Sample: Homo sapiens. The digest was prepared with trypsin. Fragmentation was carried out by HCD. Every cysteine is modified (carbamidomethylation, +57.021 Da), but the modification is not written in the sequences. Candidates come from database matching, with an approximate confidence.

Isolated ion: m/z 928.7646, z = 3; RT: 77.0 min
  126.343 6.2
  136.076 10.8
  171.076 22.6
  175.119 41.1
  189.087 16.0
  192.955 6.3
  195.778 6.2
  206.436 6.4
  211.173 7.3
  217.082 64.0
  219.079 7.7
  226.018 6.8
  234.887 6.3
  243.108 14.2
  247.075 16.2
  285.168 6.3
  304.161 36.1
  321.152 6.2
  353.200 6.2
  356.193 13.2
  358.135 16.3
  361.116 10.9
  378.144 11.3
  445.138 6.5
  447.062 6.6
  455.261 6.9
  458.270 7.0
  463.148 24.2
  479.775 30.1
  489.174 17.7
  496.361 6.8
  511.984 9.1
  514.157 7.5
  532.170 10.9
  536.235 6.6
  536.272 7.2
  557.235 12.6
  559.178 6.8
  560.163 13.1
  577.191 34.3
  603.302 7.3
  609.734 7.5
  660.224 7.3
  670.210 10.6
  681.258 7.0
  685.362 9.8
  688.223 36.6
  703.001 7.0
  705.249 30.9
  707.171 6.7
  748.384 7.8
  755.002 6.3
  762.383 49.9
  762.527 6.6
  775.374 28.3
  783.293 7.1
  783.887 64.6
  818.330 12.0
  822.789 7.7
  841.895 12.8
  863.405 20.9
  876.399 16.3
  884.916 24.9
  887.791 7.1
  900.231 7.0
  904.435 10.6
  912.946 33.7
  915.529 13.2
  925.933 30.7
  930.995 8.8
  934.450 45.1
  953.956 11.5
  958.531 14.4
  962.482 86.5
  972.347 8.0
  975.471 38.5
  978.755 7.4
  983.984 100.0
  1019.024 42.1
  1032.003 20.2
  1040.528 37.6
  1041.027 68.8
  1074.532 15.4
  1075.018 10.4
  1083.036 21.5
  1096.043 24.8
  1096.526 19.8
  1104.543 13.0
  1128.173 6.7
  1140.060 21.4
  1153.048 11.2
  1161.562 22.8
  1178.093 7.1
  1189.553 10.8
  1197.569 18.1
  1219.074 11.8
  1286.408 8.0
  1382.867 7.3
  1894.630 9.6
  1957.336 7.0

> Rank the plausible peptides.
TDMDNQIVVSDYAQ(deam)MDRVLREER, 0.95

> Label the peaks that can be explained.
136.076 imm. Y, 175.119 y_1, 189.087 a_2, 217.082 b_2, 219.079 int. DM-CO, 243.108 int. NQ, 247.075 int. DM, 304.161 y_2, 356.193 int. NQI, 358.135 int. DNQ, 361.116 int. MDN, 445.138 b_4-H2O, 455.261 int. NQIV, 463.148 b_4, 489.174 int. MDNQ, 559.178 b_5-H2O, 560.163 b_5-NH3, 577.191 b_5, 685.362 y_5-NH3, 688.223 b_6-NH3, 705.249 b_6, 775.374 y_12-NH3++, 783.887 y_12++, 818.330 b_7, 876.399 y_14-NH3++, 884.916 y_14++, 925.933 y_15-NH3++, 934.450 y_15++, 975.471 y_16-NH3++, 983.984 y_16++, 1032.003 y_17-NH3++, 1040.528 y_17++, 1041.027 y_17++ 13C, 1096.043 y_18-NH3++

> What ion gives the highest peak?
The ion y_16++ gives the peak at m/z 983.984; it corresponds to the last 16 residues (VVSDYAQMDRVLREER), charge 2+.

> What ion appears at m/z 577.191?
That's b_5 at m/z 577.191, in other words the first 5 residues (TDMDN), charge 1+.

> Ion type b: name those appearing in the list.
b2, b4, b5, b6 and b7.